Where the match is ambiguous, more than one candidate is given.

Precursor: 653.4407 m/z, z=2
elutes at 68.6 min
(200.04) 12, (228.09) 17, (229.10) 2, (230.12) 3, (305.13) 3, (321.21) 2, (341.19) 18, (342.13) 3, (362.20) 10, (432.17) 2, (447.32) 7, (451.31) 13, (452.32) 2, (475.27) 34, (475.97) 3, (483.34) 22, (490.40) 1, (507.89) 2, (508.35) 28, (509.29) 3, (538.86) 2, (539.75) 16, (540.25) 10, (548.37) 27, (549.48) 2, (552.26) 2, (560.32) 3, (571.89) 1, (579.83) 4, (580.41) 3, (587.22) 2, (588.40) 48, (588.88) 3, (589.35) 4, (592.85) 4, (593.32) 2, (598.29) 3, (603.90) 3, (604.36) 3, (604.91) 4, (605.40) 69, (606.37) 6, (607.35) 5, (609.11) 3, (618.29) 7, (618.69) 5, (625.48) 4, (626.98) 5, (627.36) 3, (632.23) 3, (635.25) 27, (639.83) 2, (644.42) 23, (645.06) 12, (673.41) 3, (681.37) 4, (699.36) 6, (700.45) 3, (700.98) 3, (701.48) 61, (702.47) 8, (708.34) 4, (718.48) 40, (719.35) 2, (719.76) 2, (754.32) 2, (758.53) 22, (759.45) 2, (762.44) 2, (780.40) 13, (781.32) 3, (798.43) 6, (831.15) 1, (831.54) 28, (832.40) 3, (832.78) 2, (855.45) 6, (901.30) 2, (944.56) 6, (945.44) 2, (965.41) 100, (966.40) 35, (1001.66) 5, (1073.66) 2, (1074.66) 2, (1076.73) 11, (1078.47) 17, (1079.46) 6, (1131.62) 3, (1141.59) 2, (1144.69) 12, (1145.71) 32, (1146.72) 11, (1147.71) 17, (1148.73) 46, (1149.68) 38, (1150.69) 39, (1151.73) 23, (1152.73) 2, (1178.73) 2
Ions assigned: {"y3": 605.40, "b4": 701.48, "b3": 588.40, "y4": 718.48, "b2": 475.27, "y5": 831.54, "y2": 548.37, "prec-H2O++": 644.42, "b5": 758.53, "y1": 451.31, "b1": 362.20, "b4 iso1": 702.47, "a2": 447.32, "y6": 944.56, "y3 iso1": 606.37, "a3": 560.32, "y5 iso1": 832.40, "y1 iso1": 452.32, "b5 iso1": 759.45, "y4 iso1": 719.35, "y2 iso1": 549.48, "y6 iso1": 945.44}
Top hit: [TMTpro]-GIIIGPK[TMTpro] 0.99
Mods: a TMTpro tag on the N-terminus and a TMTpro tag on K7
Elemental formula: C49[13C]14H110N10[15N]4O14
Monoisotopic mass: 1304.8677 Da
Mass error: -0.7 ppm
Intensity explained: 37%
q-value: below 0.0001
Source protein: GTPase Era (era, A0A291Q827)
Residues whose order the peaks leave open: none

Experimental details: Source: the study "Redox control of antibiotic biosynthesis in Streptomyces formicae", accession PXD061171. The sample was taken from Streptomyces formicae. Experimental condition: material: whole-cell biomass; medium: SFM agar; time: 5 days growth. The enzyme used for digestion was trypsin. MS/MS on Orbitrap Eclipse, fragmentation by CID. Fragment masses are of low resolution, good to about 0.5 m/z.